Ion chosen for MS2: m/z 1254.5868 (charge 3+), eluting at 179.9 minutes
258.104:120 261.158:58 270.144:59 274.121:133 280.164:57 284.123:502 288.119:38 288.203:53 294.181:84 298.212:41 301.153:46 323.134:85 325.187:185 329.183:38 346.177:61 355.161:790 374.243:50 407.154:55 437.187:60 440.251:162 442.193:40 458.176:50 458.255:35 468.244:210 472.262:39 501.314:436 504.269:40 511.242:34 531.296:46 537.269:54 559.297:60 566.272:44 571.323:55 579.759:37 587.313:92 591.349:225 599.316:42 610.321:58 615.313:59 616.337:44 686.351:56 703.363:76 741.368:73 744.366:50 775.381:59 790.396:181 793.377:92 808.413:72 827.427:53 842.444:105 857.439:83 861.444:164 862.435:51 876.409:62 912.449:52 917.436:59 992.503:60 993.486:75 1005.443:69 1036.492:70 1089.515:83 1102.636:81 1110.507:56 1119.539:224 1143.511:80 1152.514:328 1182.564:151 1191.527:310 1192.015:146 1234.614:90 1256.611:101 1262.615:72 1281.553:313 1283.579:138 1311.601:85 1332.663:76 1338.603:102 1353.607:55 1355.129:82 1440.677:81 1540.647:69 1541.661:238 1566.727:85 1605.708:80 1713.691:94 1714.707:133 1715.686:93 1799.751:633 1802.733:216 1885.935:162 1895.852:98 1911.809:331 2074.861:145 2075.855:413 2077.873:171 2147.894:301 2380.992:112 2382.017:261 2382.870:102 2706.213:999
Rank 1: LSPGEAIFLEPNLPHAYLSGDC(cam)VEC(cam)MASSDNVIR - probable, 90%
Precursor error: -4.0 ppm; Share of listed intensity explained: 38%; Bonds covered: 13 of 33; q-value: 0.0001; Source protein: Mannose-6-phosphate isomerase (A0A3Q0KIY2); Location: 259-292; Observed mass: 3760.739 Da; Residues the ladder does not order: L1-L13, P14-H15, Y17-L18, S19-D21, C22-V23, C25-M26, N31-V32, I33-R34
Peak identities: 288.203 y(2), 501.314 y(4), 616.337 y(5), 703.363 y(6), 790.396 y(7), 861.444 y(8), 1152.514 y(10), 1281.553 y(11), 1540.647 y(13), 1799.751 y(16), 2075.855 y(18), 2380.992 y(21), 808.413 b(15) 2+, 599.316 y(5)-NH3, 686.351 y(6)-NH3, 280.164 b(3)-H2O, 537.269 b(6)-H2O, 1182.564 b(22)-H2O 2+, 284.123 int(PGE), 325.187 int(PNL), 355.161 int(PGEA), 374.243 int(IFL), 468.244 int(PGEAI), 559.297 int(PNLPH), 615.313 int(PGEAIF)

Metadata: organism=Schistosoma mansoni. Conditions of this sample: material: male head; time: adult, 45 days after mouse infection; sex: male. The protein sample was treated with trypsin for digestion.